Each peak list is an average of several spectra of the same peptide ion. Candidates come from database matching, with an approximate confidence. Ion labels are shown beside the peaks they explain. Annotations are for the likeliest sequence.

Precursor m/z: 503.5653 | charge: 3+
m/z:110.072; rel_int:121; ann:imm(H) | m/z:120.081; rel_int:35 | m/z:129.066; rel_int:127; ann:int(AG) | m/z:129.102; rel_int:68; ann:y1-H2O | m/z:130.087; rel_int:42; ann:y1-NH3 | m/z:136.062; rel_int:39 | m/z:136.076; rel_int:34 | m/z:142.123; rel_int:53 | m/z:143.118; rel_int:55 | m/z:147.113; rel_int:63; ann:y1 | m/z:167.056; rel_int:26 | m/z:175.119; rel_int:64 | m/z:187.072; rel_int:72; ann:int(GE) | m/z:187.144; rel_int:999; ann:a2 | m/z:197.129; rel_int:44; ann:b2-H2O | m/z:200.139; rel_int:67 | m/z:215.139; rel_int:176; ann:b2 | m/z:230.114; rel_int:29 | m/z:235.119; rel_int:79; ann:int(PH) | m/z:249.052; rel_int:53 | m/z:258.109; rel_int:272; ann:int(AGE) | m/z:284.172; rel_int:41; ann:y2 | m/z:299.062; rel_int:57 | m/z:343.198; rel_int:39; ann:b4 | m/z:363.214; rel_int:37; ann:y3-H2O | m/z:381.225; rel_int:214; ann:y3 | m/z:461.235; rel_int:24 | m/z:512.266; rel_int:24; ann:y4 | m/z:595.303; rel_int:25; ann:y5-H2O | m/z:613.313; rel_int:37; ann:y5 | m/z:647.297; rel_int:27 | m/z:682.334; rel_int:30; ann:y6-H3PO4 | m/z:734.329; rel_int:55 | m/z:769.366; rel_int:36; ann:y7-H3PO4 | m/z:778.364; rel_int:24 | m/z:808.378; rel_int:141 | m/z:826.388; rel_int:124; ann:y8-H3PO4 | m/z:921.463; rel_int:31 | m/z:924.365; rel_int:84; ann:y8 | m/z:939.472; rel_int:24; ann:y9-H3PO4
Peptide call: TIAGEIGSS[Phospho]TMPHK
Chance of being right: 55%
Other contenders: TIAGEIGS[Phospho]STMPHK, probability 35%; TIAGEIGSST[Phospho]MPHK, probability 5%

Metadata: Taxon: Escherichia coli. The fragments were produced by HCD.